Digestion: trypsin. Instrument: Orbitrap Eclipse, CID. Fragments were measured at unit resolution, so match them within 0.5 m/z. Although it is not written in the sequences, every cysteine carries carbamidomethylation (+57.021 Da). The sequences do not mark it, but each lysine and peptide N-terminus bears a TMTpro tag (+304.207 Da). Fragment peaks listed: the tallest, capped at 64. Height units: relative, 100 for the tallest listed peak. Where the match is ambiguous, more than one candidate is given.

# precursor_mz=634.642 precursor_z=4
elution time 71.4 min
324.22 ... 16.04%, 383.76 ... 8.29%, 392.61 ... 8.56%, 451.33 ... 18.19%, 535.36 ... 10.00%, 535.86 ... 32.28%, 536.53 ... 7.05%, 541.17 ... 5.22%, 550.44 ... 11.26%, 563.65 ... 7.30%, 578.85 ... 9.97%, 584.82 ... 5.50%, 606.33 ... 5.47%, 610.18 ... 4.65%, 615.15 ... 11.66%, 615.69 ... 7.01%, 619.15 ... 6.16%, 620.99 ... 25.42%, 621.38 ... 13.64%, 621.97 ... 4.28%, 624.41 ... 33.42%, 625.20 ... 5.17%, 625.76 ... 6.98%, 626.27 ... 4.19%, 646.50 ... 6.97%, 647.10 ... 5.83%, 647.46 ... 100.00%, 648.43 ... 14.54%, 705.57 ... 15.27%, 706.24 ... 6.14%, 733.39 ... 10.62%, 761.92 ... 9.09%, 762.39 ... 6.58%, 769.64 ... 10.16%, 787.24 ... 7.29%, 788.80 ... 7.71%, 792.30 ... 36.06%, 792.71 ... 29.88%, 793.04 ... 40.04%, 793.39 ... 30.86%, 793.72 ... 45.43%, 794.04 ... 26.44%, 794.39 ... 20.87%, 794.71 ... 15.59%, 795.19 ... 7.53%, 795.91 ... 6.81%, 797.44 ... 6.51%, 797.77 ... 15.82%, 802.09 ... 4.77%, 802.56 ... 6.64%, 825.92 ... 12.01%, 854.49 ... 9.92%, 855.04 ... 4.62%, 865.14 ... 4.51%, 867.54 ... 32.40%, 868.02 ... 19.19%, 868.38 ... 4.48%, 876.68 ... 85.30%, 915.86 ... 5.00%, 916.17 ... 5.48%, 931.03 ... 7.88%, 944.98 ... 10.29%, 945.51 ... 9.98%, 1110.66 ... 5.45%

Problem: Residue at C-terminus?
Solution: Lysine, i.e. K.

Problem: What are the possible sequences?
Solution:
1. YGIKPLELAGTHPVK (confidence 99%)

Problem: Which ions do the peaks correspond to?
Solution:
324.22  y3^2+
451.33  y1
535.86  b4^2+
550.44  y2
647.46  y3
648.43  y3 isotope
705.57  b7^2+
733.39  y11^2+
761.92  b8^2+
797.77  b9^2+
825.92  b10^2+
867.54  b11-H2O^2+ or y5-H2O
876.68  b11^2+
944.98  b12^2+